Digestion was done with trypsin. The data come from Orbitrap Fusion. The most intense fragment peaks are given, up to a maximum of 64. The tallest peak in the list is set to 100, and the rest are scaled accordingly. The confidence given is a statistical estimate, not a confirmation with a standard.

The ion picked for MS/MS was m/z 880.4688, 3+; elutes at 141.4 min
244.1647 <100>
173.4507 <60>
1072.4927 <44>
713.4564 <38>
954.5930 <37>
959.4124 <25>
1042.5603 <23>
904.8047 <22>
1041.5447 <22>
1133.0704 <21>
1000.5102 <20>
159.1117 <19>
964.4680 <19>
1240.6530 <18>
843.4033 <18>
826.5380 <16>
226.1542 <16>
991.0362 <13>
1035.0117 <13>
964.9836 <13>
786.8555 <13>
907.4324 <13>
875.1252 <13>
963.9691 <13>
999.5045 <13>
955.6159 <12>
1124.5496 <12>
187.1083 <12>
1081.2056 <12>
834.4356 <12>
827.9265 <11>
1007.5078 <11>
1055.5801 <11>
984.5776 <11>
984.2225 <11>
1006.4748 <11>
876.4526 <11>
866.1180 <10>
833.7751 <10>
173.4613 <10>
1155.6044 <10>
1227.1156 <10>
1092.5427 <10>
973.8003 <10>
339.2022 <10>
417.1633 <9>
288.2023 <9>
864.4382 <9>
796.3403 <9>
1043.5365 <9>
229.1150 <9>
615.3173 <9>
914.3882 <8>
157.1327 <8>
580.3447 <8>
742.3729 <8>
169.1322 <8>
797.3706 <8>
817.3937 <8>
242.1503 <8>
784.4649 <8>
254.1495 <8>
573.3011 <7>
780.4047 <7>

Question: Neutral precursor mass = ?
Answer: 2638.385 Da, where the mass equals 3 times (m/z − 1.00728).

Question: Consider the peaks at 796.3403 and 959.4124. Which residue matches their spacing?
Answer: Peak-to-peak difference 163.0721; matches tyrosine (Y), residue mass 163.0633.

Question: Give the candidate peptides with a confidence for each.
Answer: SVDDLEHYIKENEIQIAALTIPK
Confidence: almost certain
Competing matches: none close

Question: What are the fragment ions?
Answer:
244.1647	y(2)
1072.4927	b(9)
713.4564	y(7)
954.5930	y(9)
959.4124	b(8)
1133.0704	b(20)-H2O²⁺
159.1117	a(2)
964.4680	b(16)²⁺ isotope
843.4033	b(14)²⁺
826.5380	y(8)
226.1542	y(2)-H2O
1035.0117	b(18)²⁺
786.8555	b(13)²⁺
907.4324	b(15)²⁺
963.9691	b(16)²⁺
999.5045	b(17)²⁺
187.1083	b(2)
1055.5801	y(18)²⁺
417.1633	b(4)
796.3403	b(7)
242.1503	internal IQ
784.4649	y(14)²⁺

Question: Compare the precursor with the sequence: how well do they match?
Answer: Computed m/z 880.4691, giving -0.3 ppm error.

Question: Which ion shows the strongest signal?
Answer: For m/z 244.1647, the assignment is y(2): the last 2 residues (PK), charge 1+.

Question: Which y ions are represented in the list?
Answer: y2, y7, y8, y9, y14 and y18.